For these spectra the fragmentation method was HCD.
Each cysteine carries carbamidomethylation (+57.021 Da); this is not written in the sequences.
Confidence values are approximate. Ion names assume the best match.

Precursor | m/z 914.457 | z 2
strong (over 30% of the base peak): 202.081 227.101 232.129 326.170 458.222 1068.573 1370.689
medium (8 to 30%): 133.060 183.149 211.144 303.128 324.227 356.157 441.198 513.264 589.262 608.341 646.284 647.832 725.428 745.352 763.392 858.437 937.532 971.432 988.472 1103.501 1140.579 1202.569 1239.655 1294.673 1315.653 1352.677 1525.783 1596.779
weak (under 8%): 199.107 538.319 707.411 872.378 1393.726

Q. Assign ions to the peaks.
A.
m/z 133.060: y1
m/z 232.129: y2
m/z 458.222: y4
m/z 589.262: y5
m/z 988.472: y9
m/z 1103.501: y10
m/z 1202.569: y11
m/z 1315.653: y12
m/z 1525.783: y14
m/z 763.392: y14^2
m/z 202.081: b2
m/z 303.128: b3
m/z 513.264: b5
m/z 1140.579: b11
m/z 1239.655: b12
m/z 1370.689: b13
m/z 1596.779: b15
m/z 441.198: y4-NH3
m/z 971.432: y9-NH3
m/z 608.341: b6-H2O
m/z 707.411: b7-H2O
m/z 1352.677: b13-H2O
m/z 183.149: PI-CO internal
m/z 199.107: TP internal
m/z 211.144: PI internal
m/z 227.101: PE internal
m/z 324.227: PIL internal
m/z 326.170: PEV internal
m/z 538.319: PILVD internal

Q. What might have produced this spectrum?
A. SNTPILVDGKDVMPEVN
Confidence: 99%

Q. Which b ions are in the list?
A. b2, b3, b5, b11, b12, b13 and b15.

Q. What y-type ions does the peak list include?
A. y1, y2, y4, y5, y9, y10, y11, y12 and y14.

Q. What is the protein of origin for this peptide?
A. Glucose-6-phosphate isomerase (GPI, P06744), residues 107 to 123.

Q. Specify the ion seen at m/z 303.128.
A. That peak, m/z 303.128, is b3: the first 3 residues (SNT), charge 1+.